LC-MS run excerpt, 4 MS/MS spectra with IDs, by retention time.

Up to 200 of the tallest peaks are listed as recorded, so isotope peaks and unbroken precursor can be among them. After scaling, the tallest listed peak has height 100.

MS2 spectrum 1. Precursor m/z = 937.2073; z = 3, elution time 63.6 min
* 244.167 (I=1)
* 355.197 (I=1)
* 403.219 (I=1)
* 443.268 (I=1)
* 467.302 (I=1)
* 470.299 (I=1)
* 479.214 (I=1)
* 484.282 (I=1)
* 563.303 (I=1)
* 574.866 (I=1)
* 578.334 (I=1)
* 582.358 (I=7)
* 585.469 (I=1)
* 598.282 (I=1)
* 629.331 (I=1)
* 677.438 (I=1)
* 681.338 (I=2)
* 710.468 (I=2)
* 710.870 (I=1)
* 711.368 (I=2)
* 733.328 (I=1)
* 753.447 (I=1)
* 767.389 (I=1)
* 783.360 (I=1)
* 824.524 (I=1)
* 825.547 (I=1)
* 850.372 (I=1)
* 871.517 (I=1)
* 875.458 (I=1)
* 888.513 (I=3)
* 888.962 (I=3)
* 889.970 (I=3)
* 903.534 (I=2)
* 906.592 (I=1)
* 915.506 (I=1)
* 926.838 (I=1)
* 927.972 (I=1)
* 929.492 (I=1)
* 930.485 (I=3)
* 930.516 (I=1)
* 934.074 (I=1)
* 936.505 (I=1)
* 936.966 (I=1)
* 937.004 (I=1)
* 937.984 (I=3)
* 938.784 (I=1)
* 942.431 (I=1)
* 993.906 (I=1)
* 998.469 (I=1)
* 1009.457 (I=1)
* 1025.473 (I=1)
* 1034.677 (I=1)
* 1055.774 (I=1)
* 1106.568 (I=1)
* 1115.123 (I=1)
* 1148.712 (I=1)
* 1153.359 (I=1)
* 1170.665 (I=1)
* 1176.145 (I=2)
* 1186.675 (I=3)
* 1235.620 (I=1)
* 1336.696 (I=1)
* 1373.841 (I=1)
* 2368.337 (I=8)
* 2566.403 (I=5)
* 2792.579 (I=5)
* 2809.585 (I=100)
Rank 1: EALKPTINHSSEIELNPILKPIQPK, probability 90%
Chemical formula: C127H213N33O38
Precursor mass error: +8.9 ppm
Matched intensity: 68%
Organism: Flavobacterium johnsoniae
Interpreted peaks: 244.17 (y2), 582.36 (y5), 710.47 (y6), 903.53 (y16++), 2368.34 (y21), 753.45 (b7), 710.87 (b13++), 888.96 (b16++), 2566.40 (b23), 355.20 (y3-NH3), 467.30 (y4-H2O), 1176.15 (y21-NH3++), 2809.59 (precursor), 711.37 (b13++ isotope)

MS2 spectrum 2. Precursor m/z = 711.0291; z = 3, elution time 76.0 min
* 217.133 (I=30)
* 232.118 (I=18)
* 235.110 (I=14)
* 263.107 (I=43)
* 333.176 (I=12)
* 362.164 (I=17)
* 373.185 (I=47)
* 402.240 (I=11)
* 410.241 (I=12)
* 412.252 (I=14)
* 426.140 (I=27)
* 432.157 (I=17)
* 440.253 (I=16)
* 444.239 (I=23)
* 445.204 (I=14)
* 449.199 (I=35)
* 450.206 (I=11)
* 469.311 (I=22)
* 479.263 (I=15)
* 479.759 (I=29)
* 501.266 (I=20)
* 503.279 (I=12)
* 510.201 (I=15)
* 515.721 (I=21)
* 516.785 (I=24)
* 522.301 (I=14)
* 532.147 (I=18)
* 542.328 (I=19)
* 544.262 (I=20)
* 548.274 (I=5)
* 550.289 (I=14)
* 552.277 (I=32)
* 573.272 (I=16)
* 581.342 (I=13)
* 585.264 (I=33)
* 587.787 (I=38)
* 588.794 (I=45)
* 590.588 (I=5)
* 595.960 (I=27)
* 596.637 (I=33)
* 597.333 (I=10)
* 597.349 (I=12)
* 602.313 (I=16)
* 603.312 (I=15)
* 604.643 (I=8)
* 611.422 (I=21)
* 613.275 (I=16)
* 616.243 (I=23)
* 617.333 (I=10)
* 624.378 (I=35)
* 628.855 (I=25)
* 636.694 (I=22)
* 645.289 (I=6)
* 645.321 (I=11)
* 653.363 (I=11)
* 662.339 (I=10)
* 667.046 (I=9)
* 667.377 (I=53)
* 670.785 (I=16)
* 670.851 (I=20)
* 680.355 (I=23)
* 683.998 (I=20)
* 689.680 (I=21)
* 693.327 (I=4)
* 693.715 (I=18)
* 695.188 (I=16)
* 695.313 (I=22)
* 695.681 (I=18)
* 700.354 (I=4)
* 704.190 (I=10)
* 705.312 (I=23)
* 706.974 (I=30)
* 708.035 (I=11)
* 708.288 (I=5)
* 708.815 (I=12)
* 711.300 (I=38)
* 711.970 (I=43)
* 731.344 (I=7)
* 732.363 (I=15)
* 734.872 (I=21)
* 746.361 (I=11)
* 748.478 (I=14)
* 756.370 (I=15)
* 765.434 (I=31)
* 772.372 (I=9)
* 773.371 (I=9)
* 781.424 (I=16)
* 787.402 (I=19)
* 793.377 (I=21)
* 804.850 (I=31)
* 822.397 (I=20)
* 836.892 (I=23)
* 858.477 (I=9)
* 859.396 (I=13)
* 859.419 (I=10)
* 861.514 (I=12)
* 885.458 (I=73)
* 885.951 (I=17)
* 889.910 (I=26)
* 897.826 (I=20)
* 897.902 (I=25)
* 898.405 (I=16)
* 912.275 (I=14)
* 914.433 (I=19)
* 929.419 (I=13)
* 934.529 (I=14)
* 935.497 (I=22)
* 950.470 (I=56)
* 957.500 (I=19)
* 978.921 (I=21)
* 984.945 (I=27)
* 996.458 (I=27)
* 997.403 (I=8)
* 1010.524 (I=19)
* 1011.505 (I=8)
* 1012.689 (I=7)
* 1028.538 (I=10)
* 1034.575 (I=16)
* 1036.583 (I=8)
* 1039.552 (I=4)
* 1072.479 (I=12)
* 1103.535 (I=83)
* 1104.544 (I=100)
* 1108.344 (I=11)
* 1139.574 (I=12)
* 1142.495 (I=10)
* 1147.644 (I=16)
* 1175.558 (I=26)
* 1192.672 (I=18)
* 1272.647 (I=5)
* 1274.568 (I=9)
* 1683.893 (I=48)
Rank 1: DFVSPVQIAAPFQETPADAK, probability 90%
Chemical formula: C97H147N23O31
Precursor mass error: +1.0 ppm
Matched intensity: 26%
Organism: Flavobacterium johnsoniae
Interpreted peaks: 333.18 (y3), 501.27 (y5), 602.31 (y6), 731.34 (y7), 859.42 (y8), 1103.54 (y10), 552.28 (y10++), 587.79 (y11++), 885.46 (y17++), 263.11 (b2), 362.16 (b3), 449.20 (b4), 645.32 (b6), 773.37 (b7), 957.50 (b9), 1028.54 (b10), 1272.65 (b12), 670.85 (y13-H2O++), 734.87 (y14-H2O++), 1010.52 (b10-H2O), 1011.51 (b10-NH3), 235.11 (a2), 373.19 (int. PFQ), 412.25 (int. VQIA), 450.21 (b4 isotope), 1104.54 (y10 isotope)

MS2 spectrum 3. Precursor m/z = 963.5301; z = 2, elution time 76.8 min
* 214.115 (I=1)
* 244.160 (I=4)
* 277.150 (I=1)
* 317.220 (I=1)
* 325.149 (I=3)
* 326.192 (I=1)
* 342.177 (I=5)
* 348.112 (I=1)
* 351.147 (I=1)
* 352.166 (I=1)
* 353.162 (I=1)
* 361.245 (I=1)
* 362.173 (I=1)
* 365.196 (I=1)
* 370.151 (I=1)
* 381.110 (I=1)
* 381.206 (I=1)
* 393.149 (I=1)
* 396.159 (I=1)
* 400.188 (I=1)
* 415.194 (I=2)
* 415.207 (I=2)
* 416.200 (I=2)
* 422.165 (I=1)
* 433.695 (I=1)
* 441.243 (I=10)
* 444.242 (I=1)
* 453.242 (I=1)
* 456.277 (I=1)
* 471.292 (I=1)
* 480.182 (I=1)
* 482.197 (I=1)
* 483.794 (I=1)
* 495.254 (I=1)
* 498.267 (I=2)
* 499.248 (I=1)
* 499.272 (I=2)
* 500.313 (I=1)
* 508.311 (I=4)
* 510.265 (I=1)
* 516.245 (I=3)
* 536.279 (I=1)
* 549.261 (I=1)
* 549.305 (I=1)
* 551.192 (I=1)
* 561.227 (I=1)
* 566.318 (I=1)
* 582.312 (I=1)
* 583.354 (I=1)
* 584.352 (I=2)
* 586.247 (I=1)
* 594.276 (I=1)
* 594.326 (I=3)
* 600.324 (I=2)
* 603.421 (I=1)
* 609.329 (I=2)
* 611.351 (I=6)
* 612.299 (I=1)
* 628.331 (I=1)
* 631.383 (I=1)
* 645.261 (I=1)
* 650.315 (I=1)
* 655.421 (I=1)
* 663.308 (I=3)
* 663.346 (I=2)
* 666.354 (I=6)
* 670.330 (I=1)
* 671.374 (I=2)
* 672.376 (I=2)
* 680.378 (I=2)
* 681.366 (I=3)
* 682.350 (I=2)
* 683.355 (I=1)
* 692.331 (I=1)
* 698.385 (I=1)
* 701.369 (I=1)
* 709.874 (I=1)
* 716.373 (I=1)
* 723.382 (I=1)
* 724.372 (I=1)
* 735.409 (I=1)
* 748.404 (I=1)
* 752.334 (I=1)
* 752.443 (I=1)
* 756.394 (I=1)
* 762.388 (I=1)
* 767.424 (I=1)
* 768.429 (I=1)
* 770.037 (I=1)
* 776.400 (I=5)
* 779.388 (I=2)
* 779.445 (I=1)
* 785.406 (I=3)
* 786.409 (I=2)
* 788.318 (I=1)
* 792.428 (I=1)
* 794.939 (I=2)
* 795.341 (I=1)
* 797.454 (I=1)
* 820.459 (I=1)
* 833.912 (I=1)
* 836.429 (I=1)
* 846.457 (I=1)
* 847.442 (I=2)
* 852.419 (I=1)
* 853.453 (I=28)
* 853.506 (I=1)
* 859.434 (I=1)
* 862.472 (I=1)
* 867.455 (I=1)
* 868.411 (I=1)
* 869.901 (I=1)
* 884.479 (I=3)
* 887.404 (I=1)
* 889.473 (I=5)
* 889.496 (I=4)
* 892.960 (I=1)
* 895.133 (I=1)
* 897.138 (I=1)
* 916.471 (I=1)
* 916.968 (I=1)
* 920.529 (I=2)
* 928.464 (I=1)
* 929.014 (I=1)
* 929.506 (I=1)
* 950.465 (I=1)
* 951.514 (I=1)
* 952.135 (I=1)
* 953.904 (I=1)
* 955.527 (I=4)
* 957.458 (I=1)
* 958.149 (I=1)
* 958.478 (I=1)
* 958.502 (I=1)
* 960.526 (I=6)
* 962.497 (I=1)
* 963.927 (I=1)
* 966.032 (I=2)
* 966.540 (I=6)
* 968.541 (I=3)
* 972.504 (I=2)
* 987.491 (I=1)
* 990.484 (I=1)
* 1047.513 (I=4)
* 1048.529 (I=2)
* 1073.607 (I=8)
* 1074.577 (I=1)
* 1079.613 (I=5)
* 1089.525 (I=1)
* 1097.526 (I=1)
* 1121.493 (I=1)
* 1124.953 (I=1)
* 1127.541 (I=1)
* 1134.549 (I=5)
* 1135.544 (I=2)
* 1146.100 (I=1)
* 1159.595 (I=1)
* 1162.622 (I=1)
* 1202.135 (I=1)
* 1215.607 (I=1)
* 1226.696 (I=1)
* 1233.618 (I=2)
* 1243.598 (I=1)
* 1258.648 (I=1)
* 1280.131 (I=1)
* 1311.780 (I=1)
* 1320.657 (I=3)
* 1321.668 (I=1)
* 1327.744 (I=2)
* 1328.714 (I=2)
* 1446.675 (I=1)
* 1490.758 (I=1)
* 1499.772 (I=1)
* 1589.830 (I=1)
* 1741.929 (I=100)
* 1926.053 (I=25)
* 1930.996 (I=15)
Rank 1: ALPGPYTFILPGNNNLPK, probability 90%
Chemical formula: C91H140N22O24
Precursor mass error: +2.4 ppm
Matched intensity: 46%
Organism: Flavobacterium johnsoniae
Interpreted peaks: 471.29 (y4), 756.39 (y7), 853.45 (y8), 966.54 (y9), 1079.61 (y10), 1226.70 (y11), 1327.74 (y12), 1741.93 (y16), 847.44 (b8), 960.53 (b9), 1073.61 (b10), 836.43 (y8-NH3), 862.47 (y16-H2O++), 682.35 (b7-H2O), 1926.05 (precursor), 342.18 (int. NNL), 362.17 (int. PYT), 516.25 (int. PGPYT), 735.41 (int. PYTFIL), 683.36 (b7-H2O isotope)

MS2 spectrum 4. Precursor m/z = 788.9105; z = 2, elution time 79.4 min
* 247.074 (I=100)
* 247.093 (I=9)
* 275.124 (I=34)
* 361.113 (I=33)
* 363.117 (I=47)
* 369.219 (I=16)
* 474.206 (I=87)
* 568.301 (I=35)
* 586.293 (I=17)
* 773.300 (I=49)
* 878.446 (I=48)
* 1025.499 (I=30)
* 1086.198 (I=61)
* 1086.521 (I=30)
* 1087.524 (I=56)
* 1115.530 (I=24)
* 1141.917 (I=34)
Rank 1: DMNILINNLFQNK, probability 90%
Chemical formula: C69H113N19O21S
Precursor mass error: -0.9 ppm
Matched intensity: 31%
Organism: Flavobacterium johnsoniae
Interpreted peaks: 247.07 (b2), 361.11 (b3), 474.21 (b4)

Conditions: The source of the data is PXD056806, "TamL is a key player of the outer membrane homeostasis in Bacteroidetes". The sample is from Flavobacterium johnsoniae. Sample conditions: medium: CYE medium. For digestion, trypsin was used. Acquired on timsTOF Pro.